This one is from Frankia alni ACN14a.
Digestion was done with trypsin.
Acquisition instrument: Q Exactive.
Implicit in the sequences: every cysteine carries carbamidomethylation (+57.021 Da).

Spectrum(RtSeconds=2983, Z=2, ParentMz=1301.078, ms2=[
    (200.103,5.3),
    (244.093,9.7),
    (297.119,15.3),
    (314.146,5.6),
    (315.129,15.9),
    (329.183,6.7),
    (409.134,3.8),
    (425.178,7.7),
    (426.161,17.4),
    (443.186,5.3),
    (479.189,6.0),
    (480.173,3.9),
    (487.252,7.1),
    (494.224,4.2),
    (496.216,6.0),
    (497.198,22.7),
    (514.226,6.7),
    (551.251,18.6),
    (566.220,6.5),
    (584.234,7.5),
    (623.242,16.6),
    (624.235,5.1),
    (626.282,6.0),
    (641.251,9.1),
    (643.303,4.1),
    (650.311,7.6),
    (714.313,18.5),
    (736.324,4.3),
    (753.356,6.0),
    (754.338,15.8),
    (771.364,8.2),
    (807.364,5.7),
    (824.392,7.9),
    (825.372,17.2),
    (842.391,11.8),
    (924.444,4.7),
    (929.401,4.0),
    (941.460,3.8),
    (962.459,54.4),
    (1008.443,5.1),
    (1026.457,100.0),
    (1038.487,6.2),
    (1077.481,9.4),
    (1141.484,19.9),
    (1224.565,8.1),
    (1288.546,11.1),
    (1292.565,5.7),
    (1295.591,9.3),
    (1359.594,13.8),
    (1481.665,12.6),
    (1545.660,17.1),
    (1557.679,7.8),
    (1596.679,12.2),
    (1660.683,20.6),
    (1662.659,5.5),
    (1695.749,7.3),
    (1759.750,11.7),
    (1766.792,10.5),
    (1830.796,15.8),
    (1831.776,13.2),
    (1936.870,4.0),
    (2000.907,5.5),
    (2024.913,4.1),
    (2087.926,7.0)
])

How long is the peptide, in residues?
The peptide is 25 residues long.

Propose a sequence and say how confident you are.
QANEASGLAVDGEAFDPSQYGM[+15.9949]EAK
Probability correct: 0.99

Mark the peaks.
200.10 -> b2, 244.09 -> NE internal, 297.12 -> b3-NH3, 314.15 -> b3, 315.13 -> ANE internal, 329.18 -> y3-H2O, 425.18 -> b4-H2O, 426.16 -> b4-NH3, 443.19 -> b4, 487.25 -> y5-CH4SO, 494.22 -> y4, 496.22 -> b5-H2O, 497.20 -> b5-NH3, 514.23 -> b5, 551.25 -> y5, 584.23 -> b6-NH3, 641.25 -> b7-NH3, 650.31 -> y6-CH4SO, 714.31 -> y6, 753.36 -> b8-H2O, 754.34 -> b8-NH3, 771.36 -> b8, 824.39 -> b9-H2O, 825.37 -> b9-NH3, 842.39 -> b9, 924.44 -> b10-NH3, 929.40 -> y8, 941.46 -> b10, 962.46 -> y9-CH4SO, 1008.44 -> y9-H2O, 1026.46 -> y9, 1038.49 -> b11-H2O, 1077.48 -> y10-CH4SO, 1141.48 -> y10, 1224.57 -> b13-H2O, 1288.55 -> y11, 1292.57 -> precursor-NH3(2+), 1295.59 -> b14-H2O, 1359.59 -> y12, 1481.67 -> y14-CH4SO, 1545.66 -> y14, 1557.68 -> b16-H2O, 1596.68 -> y15-CH4SO, 1660.68 -> y15, 1695.75 -> y16-CH4SO, 1759.75 -> b18, 1766.79 -> y17-CH4SO, 1830.80 -> y17, 2000.91 -> y19, 2087.93 -> y20

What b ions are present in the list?
b2, b3, b4, b5, b8, b9, b10 and b18.

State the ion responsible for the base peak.
The ion y9 accounts for m/z 1026.457: the last 9 residues (PSQYGMEAK), charge 1+.

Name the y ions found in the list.
y4, y5, y6, y8, y9, y10, y11, y12, y14, y15, y17, y19 and y20.